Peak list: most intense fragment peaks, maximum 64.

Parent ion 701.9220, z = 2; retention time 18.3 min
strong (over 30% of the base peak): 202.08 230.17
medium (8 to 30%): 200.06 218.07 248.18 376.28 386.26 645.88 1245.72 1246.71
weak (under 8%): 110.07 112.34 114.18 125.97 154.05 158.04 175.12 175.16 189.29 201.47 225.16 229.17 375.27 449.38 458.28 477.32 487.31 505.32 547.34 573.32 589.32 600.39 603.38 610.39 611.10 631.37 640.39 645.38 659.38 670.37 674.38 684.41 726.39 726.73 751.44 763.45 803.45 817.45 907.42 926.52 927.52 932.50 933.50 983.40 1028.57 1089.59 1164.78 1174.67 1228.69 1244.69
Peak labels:
376.28	y1 +K[+229.1629]
477.32	y2 +T
640.39	y3 +Y
803.45	y4 +Y
932.50	y5 +E
645.38	y6^2+ +K[+229.1629]
600.39	b3 +IK[+229.1629]E
763.45	b4 +Y
926.52	b5 +Y
230.17	tag ion
Leading candidate: IK[+229.1629]EYYTK[+229.1629] - highly likely, 90%
Mods: a TMT 6/10/11-plex tag on K2 and a TMT 6/10/11-plex tag on K7; Chemical formula: C61[13C]8H109N11[15N]2O17; Matched intensity: 20%; Backbone bonds with an ion: 6 of 6; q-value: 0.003; Measured neutral mass: 1401.829 Da; Order not shown by the fragments: none

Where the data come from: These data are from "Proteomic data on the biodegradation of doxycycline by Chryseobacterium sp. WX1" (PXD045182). The sample derives from Chryseobacterium sp. P567. Conditions of this sample: strain: WX1; material: cells; time: 24 h; medium: doxycycline degradation medium. Cleaved with trypsin. Instrument: Orbitrap Exploris 480; fragmentation: HCD.